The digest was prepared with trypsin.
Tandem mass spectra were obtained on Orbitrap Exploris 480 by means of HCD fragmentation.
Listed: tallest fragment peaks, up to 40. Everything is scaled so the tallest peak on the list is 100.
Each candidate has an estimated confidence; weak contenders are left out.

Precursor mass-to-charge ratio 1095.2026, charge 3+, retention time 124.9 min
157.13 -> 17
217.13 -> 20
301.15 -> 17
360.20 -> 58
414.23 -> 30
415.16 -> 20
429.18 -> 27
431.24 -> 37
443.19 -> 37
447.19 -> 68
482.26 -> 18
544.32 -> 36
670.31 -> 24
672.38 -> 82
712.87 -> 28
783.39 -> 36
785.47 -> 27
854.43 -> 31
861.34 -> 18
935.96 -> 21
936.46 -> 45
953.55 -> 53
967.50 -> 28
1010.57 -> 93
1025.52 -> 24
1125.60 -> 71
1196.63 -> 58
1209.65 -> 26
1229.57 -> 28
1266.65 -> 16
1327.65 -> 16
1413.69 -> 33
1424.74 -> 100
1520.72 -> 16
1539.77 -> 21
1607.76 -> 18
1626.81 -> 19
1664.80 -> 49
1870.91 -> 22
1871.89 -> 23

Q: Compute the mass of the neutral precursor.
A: Subtract 1.00728 from the m/z and multiply the result by 3: 3282.586 Da.

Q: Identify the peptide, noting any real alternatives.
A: ALPEAGSDIIELGM[Oxidation]PFSDPMADGPAIQLAGQR, 0.99

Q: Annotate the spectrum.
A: 157.13 a2, 360.20 y3, 415.16 int DPMA, 431.24 y4, 447.19 int ELGM[Oxidation], 482.26 b5, 544.32 y5, 672.38 y6, 712.87 y14²⁺, 785.47 y7, 854.43 b9, 935.96 y18²⁺, 936.46 y18²⁺ 13C, 953.55 y9, 967.50 b10, 1010.57 y10, 1125.60 y11, 1196.63 y12, 1209.65 b12, 1266.65 b13, 1413.69 b14, 1424.74 y14, 1539.77 y15, 1626.81 y16, 1870.91 y18

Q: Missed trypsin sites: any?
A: There are none.

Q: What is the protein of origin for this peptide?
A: Tryptophan synthase alpha chain (trpA, Q1MND5, Rhizobium johnstonii), residues 40 to 71; number of other genes with the same peptide: 1.

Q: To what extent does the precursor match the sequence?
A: Referenced to the computed m/z of 1095.2040, the error is -1.2 ppm.